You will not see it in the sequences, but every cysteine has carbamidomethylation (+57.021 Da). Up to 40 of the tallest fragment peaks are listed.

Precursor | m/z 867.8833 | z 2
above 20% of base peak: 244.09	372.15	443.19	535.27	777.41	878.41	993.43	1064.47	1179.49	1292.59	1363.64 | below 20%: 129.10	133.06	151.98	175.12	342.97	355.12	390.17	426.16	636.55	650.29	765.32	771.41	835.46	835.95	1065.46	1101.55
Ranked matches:
  DQQAIDADLDDLCSR	0.99
Modified residues: only the fixed ones
Chemical formula: C68H111N21O30S
Precursor mass error: -0.3 ppm
Matched intensity: 79%
Protein: Kelch-like protein diablo (LOC113493712, A0A7E5VGR5)
Position in protein: 222-236
Organism: Trichoplusia ni
Measured neutral mass: 1733.752 Da
Peak identities: 1179.49 = y10, 1292.59 = y11, 1363.64 = y12, 1064.47 = y9, 244.09 = b2, 878.41 = y7, 372.15 = b3, 443.19 = b4, 993.43 = y8, 535.27 = y4, 650.29 = y5, 426.16 = b4-NH3, 765.32 = y6, 355.12 = b3-NH3, 175.12 = y1

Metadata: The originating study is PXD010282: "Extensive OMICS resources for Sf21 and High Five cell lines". The study covers Spodoptera frugiperda and Trichoplusia ni. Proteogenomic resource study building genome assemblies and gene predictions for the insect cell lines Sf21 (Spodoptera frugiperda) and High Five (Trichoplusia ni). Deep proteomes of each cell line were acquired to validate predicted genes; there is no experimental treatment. Recorded for this sample: strain: High Five; material: cells; extract: tryptic peptides, high pH reversed-phase prefractionated; method: MaxQuant Andromeda peak list, HCD FTMS. Enzyme used for proteolysis: trypsin. Charge deconvolution was applied to those fragments whose charge was readable.